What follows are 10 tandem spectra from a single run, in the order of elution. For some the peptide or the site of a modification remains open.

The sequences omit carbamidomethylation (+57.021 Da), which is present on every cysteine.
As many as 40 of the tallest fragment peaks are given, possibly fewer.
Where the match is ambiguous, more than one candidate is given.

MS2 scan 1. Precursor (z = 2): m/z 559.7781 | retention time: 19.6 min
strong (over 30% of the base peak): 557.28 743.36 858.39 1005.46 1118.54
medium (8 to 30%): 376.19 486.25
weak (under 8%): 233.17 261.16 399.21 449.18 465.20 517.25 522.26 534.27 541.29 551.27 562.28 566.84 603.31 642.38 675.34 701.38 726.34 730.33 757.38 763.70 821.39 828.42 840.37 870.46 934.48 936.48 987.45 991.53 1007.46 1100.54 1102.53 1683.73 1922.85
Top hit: LFDWASHSR [0.99]
Fragment matches:
  858.39 y7+
  1118.54 p+
  743.36 y6+
  557.28 y5+
  1005.46 y8+
  486.25 y4+
  376.19 b3+
  233.17 a2+
  399.21 y3+
  726.34 y6-NH3+
  987.45 y8-H2O+
  449.18 internal-FDW
  261.16 b2+

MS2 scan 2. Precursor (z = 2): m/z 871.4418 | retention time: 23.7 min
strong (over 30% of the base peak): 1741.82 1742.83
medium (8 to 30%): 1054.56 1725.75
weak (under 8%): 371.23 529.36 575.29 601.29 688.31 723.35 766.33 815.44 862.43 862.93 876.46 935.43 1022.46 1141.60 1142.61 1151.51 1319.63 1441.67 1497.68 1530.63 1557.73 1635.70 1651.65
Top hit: VSIADDSPAAGNDAAIVR [0.90]
Fragment matches:
  1054.56 y11+
  815.44 y8+
  862.93 p-NH3++
  688.31 b7+
  529.36 y5+
  601.29 b6+
  1141.60 y12+
  371.23 b4+
  862.43 p-H2O++

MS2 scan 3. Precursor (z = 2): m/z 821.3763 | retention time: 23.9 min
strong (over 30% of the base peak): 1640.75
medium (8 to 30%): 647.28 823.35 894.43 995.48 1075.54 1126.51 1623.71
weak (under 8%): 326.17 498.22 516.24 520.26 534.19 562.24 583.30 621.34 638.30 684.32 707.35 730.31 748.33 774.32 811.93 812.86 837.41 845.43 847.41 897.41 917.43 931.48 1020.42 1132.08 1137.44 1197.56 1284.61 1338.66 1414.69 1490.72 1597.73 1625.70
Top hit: LDESAMTGESDLM[+15.9949]VK [0.90]
Fragment matches:
  995.48 y9+
  894.43 y8+
  647.28 b6+
  1126.51 y10+
  516.24 b5+
  730.31 b7-H2O+
  837.41 y7+
  621.34 y5+
  748.33 b7+
  812.86 p-NH3++
  1197.56 y11+
  498.22 b5-H2O+
  1284.61 y12+
  931.48 y9-CH4SO+

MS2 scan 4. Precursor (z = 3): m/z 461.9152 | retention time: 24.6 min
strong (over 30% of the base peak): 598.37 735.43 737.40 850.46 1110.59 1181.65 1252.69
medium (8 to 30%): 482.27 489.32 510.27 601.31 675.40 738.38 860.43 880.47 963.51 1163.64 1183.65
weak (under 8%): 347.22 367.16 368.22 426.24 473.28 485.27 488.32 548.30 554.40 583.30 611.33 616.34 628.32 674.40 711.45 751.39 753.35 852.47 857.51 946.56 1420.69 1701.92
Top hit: MAAFLDHPNIVR [0.99]
Fragment matches:
  598.37 y5+
  1252.69 y11+
  735.43 y6+
  1110.59 y9+
  1181.65 y10+
  850.46 y7+
  482.27 y8++
  1163.64 y10-H2O+
  368.22 y6++

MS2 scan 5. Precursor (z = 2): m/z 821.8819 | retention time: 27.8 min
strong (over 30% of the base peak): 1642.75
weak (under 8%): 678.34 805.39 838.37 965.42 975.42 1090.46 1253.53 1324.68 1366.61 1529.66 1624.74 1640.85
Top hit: LYIYDHCPFCVR [0.99]
Fragment matches:
  1642.75 p+
  1253.53 y9+
  1366.61 y10+
  678.34 y5+
  838.37 y6+
  1090.46 y8+
  965.42 b7+
  805.39 b6+
  975.42 y7+
  1529.66 y11+

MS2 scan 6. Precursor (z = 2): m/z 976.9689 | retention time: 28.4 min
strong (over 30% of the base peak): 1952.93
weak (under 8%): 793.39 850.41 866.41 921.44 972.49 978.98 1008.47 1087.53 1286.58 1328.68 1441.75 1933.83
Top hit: TSCYLAGLDCHTLGISGK [0.60]; something unlisted [0.40]
Fragment matches:
  1952.93 p+
  1328.68 y13+
  972.49 y9+
  866.41 b8+
  1087.53 y10+
  1441.75 y14+

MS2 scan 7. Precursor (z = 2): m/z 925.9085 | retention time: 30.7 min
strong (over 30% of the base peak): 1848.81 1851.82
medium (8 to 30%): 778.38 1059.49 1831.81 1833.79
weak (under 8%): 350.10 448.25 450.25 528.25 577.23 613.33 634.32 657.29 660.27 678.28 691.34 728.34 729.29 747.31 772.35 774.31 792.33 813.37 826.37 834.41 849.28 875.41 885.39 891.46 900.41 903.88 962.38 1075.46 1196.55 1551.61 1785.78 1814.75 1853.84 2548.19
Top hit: DSM[+15.9949]LNTNPSFDYGAFR [0.90]
Fragment matches:
  1059.49 y9+
  792.33 b7+
  678.28 b6+
  774.31 b7-H2O+
  577.23 b5+
  728.34 y6+
  875.41 y7+
  660.27 b6-H2O+
  350.10 b3+
  450.25 y4+

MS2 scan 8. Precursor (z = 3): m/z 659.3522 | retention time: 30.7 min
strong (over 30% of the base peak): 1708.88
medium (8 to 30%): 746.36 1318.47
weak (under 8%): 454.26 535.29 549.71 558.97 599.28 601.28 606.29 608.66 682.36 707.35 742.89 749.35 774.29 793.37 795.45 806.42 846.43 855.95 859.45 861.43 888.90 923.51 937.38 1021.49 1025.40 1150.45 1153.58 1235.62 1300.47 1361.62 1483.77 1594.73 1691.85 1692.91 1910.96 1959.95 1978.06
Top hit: GPLPQAFIDNQHELQLR [0.90]
Fragment matches:
  1708.88 y14+
  806.42 y13++
  1691.85 y14-NH3+
  1483.77 y12+
  795.45 y6+
  923.51 y7+
  846.43 y14-NH3++

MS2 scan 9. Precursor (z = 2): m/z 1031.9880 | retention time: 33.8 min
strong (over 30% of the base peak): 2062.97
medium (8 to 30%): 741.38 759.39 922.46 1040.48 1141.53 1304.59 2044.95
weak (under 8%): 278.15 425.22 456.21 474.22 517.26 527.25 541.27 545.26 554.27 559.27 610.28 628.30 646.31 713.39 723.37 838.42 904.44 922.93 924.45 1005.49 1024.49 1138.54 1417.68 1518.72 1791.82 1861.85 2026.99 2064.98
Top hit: SIASDATLYTDSNGLEFMK [0.99]
Fragment matches:
  2062.97 p+
  1304.59 y11+
  1141.53 y10+
  741.38 b8-H2O+
  759.39 b8+
  922.46 b9+
  1040.48 y9+
  628.30 b7-H2O+
  1417.68 y12+
  646.31 b7+
  904.44 b9-H2O+
  1791.82 y16+
  554.27 y4+
  527.25 b6-H2O+
  545.26 b6+
  1518.72 y13+
  425.22 y3+
  838.42 y7+
  1138.54 b11+
  474.22 b5+
  922.93 y17-H2O++
  1005.49 b10-H2O+
  278.15 y2+
  456.21 b5-H2O+

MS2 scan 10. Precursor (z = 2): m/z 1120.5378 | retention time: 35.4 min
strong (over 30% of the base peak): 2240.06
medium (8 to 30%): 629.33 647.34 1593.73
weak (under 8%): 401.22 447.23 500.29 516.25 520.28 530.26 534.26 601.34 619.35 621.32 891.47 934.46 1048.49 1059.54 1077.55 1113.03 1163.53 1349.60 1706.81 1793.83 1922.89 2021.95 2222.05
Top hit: AFVESIPFWDNPTDTSANTK [0.99]
Fragment matches:
  2240.06 p+
  1593.73 y14+
  629.33 b6-H2O+
  647.34 b6+
  534.26 b5+
  516.25 b5-H2O+
  934.46 y9+
  619.35 a6+
  1048.49 y10+
  1706.81 y15+
  1163.53 y11+
  2021.95 y18+
  1922.89 y17+
  447.23 b4+
  891.47 b8+
  1349.60 y12+
  1793.83 y16+
  621.32 y6+
  1059.54 b9-H2O+
  520.28 y5+
  1077.55 b9+

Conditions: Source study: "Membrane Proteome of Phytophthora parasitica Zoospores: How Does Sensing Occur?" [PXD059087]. organism=Phytophthora nicotianae. Sample details: material: zoospore flagella membrane fraction; time: zoospore stage; medium: V8 liquid medium, then 2% water agar for 7 days, zoospores released in water; extract: membrane-enriched (Mem-PER), SDS-PAGE gel band in-gel tryptic digest. Protein digestion was performed with trypsin. Acquisition instrument: timsTOF Pro.